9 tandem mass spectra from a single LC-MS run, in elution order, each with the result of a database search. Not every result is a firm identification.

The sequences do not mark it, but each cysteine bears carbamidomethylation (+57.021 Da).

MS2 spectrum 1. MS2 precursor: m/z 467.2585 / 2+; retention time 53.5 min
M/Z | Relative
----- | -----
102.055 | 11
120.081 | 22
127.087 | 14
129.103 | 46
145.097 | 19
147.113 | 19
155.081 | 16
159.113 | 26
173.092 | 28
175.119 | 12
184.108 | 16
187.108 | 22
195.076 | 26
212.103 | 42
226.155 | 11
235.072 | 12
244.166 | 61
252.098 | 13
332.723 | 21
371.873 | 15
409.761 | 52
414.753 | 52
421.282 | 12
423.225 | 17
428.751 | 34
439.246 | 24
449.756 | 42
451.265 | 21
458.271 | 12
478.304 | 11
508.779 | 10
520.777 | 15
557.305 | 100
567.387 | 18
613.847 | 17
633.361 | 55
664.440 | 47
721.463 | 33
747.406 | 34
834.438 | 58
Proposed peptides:
1. VSNPLFEK (0.90)
Molecular formula: C43H68N10O13
Cleavages seen: 5 of 7
Fragment assignments: {"y1": 147.11, "y3": 423.23, "y5": 633.36, "y6": 747.41, "y7": 834.44, "b2": 187.11, "y1-H2O": 129.10, "a2": 159.11, "E immonium": 102.06, "F immonium": 120.08}

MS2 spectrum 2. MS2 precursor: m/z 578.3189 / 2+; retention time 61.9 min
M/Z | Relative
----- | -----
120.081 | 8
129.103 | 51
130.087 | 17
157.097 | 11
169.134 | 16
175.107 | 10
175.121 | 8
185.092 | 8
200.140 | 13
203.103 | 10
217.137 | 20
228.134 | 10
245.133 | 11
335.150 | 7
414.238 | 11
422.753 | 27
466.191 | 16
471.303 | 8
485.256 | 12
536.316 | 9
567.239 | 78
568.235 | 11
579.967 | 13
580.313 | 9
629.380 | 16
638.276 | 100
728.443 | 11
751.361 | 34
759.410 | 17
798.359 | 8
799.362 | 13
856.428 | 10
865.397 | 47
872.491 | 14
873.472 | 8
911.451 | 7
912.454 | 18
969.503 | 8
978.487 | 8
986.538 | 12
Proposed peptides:
1. KGPRACELPK (0.45)
2. other (0.55)
Fragment assignments: {"y7": 873.47, "b8": 912.45, "y1-H2O": 129.10, "y1-NH3": 130.09, "y7-NH3": 856.43}

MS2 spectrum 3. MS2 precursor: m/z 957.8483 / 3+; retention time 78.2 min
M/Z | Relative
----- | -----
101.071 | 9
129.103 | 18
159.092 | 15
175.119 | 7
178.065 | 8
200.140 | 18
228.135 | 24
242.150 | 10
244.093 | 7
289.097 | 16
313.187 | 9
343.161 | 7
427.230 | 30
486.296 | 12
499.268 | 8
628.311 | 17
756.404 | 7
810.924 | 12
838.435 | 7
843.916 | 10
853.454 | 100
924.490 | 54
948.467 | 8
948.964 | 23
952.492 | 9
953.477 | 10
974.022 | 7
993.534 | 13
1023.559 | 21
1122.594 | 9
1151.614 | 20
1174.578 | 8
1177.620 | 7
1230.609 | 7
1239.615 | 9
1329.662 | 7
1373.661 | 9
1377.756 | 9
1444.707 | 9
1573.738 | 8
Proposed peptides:
1. AAVAWEPNKPLTVQDVQVAPPQAGEVR isolated at M+1 (0.90)
Molecular formula: C128H204N36O39
Cleavages seen: 12 of 26
Fragment assignments: {"y1": 175.12, "y7": 756.40, "y8": 853.45, "y8 2+": 427.23, "y9": 924.49, "y10": 1023.56, "y11": 1151.61, "b3": 242.15, "b4": 313.19, "b5": 499.27, "b6": 628.31, "b13": 1377.76, "b15 2+": 810.92, "b18 2+": 974.02, "y16-H2O 2+": 838.44, "int. VQ-CO": 200.14, "int. VQ": 228.14, "int. QD": 244.09, "int. VQD": 343.16, "Q immonium": 101.07, "W immonium": 159.09}

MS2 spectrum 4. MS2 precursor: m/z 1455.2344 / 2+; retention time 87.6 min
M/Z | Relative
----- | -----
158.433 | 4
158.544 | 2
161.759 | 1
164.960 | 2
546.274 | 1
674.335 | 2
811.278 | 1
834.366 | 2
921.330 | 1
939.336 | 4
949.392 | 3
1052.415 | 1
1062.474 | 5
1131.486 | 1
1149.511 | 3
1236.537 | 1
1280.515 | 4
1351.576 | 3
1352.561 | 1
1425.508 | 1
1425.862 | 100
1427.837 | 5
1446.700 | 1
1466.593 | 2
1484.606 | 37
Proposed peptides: no peptide assigned

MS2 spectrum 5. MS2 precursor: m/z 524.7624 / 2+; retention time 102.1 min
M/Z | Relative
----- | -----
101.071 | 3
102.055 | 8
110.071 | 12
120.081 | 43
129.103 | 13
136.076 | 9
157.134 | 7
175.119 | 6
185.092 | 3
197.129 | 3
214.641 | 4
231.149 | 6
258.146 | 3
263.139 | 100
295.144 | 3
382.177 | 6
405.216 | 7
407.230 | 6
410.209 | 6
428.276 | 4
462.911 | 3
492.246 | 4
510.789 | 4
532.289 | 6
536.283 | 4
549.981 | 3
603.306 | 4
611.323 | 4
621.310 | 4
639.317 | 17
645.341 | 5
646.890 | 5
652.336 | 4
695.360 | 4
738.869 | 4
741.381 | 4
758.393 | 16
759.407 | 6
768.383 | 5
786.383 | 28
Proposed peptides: none found

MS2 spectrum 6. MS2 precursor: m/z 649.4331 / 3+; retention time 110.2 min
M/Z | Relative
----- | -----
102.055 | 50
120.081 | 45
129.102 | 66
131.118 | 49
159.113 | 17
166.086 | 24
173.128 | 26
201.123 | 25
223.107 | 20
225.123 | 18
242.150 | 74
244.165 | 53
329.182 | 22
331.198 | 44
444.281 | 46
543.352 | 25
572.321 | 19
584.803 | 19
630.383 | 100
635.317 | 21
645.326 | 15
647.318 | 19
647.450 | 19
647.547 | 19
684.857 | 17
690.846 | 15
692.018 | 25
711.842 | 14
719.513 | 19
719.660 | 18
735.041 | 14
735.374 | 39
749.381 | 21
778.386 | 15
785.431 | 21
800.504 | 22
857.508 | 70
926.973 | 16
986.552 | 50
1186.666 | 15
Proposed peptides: unidentified
Several fragments fit a peptide of similar m/z: LQSPDDERKQIVTVEGGLSVISPK/4 at m/z 649.60, with b2 242.15, y2 244.17, b3 329.18, y3 331.20, y4 444.28, y5 543.35, y6 630.38, y9 857.51, y10 986.55, y12 1186.67

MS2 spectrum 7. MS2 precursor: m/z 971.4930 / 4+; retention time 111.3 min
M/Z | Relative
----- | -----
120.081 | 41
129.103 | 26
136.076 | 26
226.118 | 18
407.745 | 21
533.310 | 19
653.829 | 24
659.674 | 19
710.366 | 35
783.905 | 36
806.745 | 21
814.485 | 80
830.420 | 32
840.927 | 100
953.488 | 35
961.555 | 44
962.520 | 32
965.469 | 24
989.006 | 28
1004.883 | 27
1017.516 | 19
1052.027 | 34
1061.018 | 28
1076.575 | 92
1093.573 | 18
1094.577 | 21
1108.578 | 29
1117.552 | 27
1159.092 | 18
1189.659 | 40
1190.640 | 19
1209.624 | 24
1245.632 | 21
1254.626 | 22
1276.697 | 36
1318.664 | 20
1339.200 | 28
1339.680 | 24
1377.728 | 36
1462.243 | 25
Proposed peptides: unassigned
Several fragments fit a peptide of similar m/z: LRHNIGQTSSPDIFNPQAGSITTATSLDFPALSWLK/4 at m/z 971.76, with y4 533.31, y7 814.49, y8 961.56, y9 1076.58, b10 1094.58, y10 1189.66, y11 1276.70

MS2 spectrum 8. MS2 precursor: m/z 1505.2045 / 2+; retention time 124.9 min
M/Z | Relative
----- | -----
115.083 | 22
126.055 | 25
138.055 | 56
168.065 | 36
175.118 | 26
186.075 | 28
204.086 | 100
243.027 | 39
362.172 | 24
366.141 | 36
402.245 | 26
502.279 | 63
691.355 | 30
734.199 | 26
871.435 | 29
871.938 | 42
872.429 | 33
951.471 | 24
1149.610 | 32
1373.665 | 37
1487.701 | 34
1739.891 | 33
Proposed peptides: not identified

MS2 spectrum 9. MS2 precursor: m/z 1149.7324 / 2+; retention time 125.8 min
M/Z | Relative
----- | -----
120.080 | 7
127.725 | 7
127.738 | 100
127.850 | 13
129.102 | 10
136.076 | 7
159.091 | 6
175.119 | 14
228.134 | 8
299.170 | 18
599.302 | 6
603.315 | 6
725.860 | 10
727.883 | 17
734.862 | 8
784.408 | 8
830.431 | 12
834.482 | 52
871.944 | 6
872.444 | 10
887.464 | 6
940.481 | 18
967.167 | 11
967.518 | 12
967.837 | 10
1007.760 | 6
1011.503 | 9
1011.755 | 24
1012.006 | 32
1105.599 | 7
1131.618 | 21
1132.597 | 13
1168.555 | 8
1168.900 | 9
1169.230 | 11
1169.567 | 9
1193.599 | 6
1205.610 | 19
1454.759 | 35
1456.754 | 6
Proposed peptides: not identified

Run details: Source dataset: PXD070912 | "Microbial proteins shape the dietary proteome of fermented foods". Conditions of this sample: material: tempeh; extract: SDS lysate, S-Trap tryptic peptides. Digestion protease: trypsin. Spectra were acquired by HCD fragmentation; the instrument was Orbitrap Exploris 480.